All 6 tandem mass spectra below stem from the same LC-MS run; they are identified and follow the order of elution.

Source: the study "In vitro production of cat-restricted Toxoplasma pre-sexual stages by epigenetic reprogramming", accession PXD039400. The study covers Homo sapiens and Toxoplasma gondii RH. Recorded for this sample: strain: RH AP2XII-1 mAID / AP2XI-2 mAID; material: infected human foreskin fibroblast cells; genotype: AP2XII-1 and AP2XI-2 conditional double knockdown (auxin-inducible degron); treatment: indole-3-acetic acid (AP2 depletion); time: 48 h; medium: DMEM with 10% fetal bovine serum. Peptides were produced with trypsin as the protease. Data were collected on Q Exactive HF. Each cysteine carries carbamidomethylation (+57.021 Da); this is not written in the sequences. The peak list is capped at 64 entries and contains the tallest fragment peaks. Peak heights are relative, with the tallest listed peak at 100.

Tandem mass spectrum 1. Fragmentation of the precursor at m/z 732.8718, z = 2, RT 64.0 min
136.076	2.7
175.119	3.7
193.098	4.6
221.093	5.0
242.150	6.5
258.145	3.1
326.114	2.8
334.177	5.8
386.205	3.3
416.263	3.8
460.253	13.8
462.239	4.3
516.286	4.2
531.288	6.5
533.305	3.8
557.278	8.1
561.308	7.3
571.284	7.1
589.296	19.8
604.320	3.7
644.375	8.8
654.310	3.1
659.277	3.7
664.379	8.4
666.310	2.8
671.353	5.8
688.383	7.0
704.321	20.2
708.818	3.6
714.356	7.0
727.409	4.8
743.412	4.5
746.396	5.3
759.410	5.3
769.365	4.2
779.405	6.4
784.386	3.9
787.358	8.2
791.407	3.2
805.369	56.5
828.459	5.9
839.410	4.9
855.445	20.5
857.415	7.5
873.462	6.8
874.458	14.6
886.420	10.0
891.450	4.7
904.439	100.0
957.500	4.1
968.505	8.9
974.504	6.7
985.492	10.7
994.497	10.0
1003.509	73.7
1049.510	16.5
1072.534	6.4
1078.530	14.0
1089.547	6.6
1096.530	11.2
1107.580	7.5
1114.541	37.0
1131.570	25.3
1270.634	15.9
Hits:
  GYIQVVTDEGQQK: 99%
Annotation: 136.08 Imm-Y, 193.10 a2, 221.09 b2, 242.15 IQ internal, 258.15 y2-NH3, 334.18 b3, 386.21 y3-NH3, 460.25 y4, 462.24 b4, 557.28 y10-H2O^2, 561.31 b5, 571.28 y5-H2O, 589.30 y5, 704.32 y6, 743.41 b7-H2O, 787.36 y7-H2O, 805.37 y7, 904.44 y8, 985.49 y9-H2O, 1003.51 y9, 1114.54 y10-NH3, 1131.57 y10

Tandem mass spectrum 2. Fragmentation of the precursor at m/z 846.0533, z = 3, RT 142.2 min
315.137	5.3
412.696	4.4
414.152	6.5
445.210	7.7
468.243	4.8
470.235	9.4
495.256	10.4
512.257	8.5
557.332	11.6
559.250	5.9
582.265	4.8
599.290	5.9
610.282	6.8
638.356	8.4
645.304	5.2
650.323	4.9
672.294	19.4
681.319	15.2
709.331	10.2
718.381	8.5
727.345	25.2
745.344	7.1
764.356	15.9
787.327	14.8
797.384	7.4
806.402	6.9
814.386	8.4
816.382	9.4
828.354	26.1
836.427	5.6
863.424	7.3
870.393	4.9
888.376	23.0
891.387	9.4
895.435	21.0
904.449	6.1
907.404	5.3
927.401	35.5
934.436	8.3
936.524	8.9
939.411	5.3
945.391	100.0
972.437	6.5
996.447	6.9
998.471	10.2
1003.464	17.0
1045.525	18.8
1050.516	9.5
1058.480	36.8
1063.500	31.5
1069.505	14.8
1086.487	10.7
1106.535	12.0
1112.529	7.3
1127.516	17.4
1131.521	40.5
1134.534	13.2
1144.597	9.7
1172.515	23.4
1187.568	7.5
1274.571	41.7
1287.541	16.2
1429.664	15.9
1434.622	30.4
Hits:
  GLDNLQGM[Oxidation]SGLFDNLGTDSDGEHK: 90%
Annotation: 470.24 y4, 495.26 b5-H2O, 672.29 y6, 681.32 b7-NH3, 787.33 y7, 828.35 b8-NH3, 888.38 y8, 939.41 y18-H2O^2, 945.39 y9, 1058.48 y10, 1172.52 y11, 1287.54 y12, 1434.62 y13
Likely interfering peptide: PAPM[Oxidation]VSQPAPAFEAEAVM[Oxidation]ADGSFGK [z=3] - 512.26 b5, 599.29 b6, 610.28 y6, 727.35 b7, 895.44 b9

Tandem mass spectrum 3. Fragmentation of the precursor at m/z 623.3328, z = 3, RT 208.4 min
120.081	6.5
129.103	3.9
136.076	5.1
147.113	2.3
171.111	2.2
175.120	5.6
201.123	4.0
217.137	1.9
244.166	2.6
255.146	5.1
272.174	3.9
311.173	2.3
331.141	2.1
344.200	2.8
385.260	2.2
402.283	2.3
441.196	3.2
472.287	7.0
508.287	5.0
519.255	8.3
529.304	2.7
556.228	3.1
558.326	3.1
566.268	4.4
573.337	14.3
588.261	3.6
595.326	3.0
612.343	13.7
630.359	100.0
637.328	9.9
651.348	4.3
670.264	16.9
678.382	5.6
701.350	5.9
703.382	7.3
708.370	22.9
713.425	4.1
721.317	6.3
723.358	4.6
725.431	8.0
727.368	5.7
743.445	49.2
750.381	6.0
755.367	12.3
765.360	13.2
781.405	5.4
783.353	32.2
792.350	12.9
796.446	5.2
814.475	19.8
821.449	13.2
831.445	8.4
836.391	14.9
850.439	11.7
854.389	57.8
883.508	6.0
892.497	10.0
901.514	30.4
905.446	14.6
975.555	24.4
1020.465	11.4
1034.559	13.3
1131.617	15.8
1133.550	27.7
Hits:
  NPVEDDLALSALGTSLPR: 99%
Annotation: 175.12 y1, 201.12 LS internal, 255.15 y2-NH3, 272.17 y2, 311.17 b3, 385.26 y3, 441.20 PVED internal, 472.29 y4, 556.23 PVEDD internal, 573.34 y5, 612.34 y6-H2O, 630.36 y6, 670.26 b6, 725.43 y7-H2O, 743.45 y7, 783.35 b7, 814.48 y8, 836.39 b8-H2O, 854.39 b8, 883.51 y9-H2O, 901.51 y9

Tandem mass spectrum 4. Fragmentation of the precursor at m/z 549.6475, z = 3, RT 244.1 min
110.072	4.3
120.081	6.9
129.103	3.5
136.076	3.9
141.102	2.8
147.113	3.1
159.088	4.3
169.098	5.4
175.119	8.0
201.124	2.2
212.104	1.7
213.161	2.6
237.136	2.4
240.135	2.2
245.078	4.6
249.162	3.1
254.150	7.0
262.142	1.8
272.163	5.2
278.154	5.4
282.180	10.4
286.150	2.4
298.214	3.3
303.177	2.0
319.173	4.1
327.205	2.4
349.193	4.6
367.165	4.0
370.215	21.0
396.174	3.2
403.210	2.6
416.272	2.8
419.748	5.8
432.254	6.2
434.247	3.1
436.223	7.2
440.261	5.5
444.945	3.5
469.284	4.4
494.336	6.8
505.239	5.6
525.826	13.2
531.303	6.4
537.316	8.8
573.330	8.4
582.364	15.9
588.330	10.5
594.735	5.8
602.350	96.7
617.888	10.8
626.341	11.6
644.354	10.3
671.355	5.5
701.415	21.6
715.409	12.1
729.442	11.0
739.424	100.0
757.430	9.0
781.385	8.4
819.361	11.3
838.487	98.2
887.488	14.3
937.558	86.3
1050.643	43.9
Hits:
  EDAPALLVVHGLLGSR: 99%
Annotation: 110.07 Imm-H, 141.10 AP-CO internal, 169.10 AP internal, 175.12 y1, 213.16 LV internal, 237.14 VH internal, 240.14 APA internal, 245.08 b2, 282.18 PAL internal, 298.21 ALL internal, 319.17 y3, 370.22 y7^2, 419.75 y8^2, 432.25 y4, 469.28 y9^2, 494.34 PALLV internal, 525.83 y10^2, 582.36 y11^2, 617.89 y12^2, 739.42 y7, 838.49 y8, 937.56 y9, 1050.64 y10

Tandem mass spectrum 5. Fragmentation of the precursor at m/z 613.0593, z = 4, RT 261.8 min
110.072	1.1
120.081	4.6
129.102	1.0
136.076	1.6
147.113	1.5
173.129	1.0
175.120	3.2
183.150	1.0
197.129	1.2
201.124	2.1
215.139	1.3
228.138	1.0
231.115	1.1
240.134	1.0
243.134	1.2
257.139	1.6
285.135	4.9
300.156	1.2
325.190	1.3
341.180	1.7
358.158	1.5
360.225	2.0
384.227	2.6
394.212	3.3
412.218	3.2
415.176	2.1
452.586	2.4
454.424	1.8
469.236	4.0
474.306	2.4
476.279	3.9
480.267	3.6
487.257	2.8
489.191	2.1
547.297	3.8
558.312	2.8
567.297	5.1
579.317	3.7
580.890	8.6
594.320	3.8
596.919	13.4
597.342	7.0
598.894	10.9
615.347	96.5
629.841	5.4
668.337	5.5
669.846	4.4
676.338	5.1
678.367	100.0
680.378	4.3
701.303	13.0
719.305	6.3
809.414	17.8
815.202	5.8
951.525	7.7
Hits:
  HFPYSSIFDPAIDRDIEALSR: 90%
Annotation: 110.07 Imm-H, 120.08 Imm-F, 136.08 Imm-Y, 173.13 SI-CO internal, 175.12 y1, 201.12 SI internal, 215.14 IE-CO internal, 243.13 IE internal, 257.14 a2, 285.14 b2, 300.16 AID internal, 358.16 DIE internal, 452.59 y12^3, 480.27 y8^2, 594.32 y10^2, 629.84 y11^2, 668.34 PAIDRD internal, 669.85 y12-NH3^2, 678.37 y12^2, 701.30 b6-H2O, 719.31 b6, 809.41 y14^2

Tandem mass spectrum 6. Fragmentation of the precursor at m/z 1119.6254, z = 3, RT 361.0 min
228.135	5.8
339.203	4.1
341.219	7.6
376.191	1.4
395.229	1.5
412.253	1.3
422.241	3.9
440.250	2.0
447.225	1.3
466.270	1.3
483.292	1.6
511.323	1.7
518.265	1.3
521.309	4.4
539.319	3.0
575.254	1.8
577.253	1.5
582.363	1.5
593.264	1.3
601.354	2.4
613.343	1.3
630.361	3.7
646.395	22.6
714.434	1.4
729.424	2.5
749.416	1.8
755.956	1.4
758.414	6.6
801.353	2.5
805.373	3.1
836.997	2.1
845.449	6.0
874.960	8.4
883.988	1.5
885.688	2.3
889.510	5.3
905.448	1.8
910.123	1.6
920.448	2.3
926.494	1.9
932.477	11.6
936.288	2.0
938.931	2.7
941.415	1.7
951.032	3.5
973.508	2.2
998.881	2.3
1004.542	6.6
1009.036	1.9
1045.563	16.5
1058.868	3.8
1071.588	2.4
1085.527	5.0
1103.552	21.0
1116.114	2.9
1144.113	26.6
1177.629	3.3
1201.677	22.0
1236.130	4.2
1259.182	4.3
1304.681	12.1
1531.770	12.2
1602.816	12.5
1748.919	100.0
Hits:
  VQLVAAFLDLPLQTVPFTVGKDDKDPAFLAK: 90%
Annotation: 228.14 b2, 339.20 PLQ internal, 341.22 b3, 412.25 QLVA internal, 440.25 PLQT internal, 447.23 AFLD internal, 511.32 b5, 539.32 PLQTV internal, 582.36 b6, 630.36 PFTVGK internal, 646.40 y6, 729.42 b7, 874.96 y16^2, 889.51 y8, 1004.54 y9, 1144.11 y21^2, 1304.68 y12, 1748.92 y16